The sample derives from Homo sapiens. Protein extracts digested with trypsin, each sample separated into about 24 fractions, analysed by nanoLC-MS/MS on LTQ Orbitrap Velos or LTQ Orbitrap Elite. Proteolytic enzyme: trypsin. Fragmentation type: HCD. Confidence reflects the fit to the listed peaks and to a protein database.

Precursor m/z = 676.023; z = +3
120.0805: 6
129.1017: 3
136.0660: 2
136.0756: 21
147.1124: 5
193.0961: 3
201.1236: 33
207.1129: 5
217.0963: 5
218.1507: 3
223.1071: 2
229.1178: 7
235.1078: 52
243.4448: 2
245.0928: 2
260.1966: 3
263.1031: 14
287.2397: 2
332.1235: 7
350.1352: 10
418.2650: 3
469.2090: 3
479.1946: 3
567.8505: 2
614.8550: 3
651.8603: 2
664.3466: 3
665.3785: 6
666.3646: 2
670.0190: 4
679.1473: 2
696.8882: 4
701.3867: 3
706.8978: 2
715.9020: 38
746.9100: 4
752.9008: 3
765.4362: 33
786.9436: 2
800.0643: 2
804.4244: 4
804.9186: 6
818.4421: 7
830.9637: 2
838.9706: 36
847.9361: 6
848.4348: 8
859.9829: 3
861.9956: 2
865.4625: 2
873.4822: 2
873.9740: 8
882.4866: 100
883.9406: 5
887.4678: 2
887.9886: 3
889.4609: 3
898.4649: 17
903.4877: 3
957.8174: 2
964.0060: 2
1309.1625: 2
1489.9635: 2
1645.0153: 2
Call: (+42.01)-GYSFVTTAEREIVRDIK [99%]
Calculated mass: 2025.0531 Da
Cleavages seen: 8 of 16
Residues the ladder does not order: G1-Y2, A8-D15
Annotation: 120.0805 = imm. F | 129.1017 = y1-18 | 136.0756 = imm. Y | 147.1124 = y1 | 201.1236 = int VT | 229.1178 = int DI | 235.1078 = a2 | 245.0928 = b2-18 | 260.1966 = y2 | 263.1031 = b2 | 332.1235 = b3-18 | 350.1352 = b3 | 479.1946 = b4-18 | 614.8550 = y10(2+) | 665.3785 = y11(2+) | 670.0190 = precursor-18(3+) | 706.8978 = y12-18(2+) | 715.9020 = y12(2+) | 765.4362 = y13(2+) | 838.9706 = y14(2+) | 873.4822 = y15-18(2+) | 873.9740 = y15-17(2+) | 882.4866 = y15(2+) | 883.9406 = b15(2+)